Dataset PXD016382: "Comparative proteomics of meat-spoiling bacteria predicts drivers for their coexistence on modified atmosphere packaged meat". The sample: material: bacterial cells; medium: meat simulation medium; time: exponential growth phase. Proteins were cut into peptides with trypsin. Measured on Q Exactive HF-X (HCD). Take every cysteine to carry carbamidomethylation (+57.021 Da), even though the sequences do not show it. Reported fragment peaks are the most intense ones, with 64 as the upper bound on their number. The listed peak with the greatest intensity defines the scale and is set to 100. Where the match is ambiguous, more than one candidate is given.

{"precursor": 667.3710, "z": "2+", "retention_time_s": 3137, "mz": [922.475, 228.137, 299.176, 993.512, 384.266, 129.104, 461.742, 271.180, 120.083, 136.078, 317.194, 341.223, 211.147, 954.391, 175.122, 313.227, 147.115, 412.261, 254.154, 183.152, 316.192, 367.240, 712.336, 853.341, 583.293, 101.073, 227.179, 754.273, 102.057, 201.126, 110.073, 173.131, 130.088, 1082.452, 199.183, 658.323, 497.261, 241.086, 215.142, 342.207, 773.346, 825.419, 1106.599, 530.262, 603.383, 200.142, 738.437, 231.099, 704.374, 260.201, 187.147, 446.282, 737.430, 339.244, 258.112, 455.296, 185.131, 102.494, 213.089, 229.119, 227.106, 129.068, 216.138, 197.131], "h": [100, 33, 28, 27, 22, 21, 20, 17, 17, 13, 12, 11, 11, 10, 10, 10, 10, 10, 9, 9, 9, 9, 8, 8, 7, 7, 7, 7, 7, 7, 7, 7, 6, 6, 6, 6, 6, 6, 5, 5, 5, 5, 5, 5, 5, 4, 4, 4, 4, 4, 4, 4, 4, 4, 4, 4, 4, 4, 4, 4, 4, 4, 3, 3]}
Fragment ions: {"175.122": "y1", "583.293": "y5", "712.336": "y6", "825.419": "y7", "922.475": "y8", "461.742": "y8(2+)", "993.512": "y9", "497.261": "y9(2+)", "1106.599": "y10", "228.137": "b3", "341.223": "b4", "412.261": "b5", "200.142": "a3", "313.227": "a4", "384.266": "a5", "183.152": "int PL-28", "185.131": "int LA", "199.183": "int LL-28", "211.147": "int PL", "227.179": "int LL", "102.057": "E immonium", "136.078": "Y immonium"}
Rank 1: GGLLAPLESGTYR
Posterior probability: 99%
Mods: none
Theoretical neutral mass: 1332.7038 Da
Precursor error: +17.7 ppm
Share of listed intensity explained: 53%
Bond coverage: 7 of 12
Source protein: Probable butyrate kinase (buk, A0A1D2L7A5)
Measured neutral mass: 1332.727 Da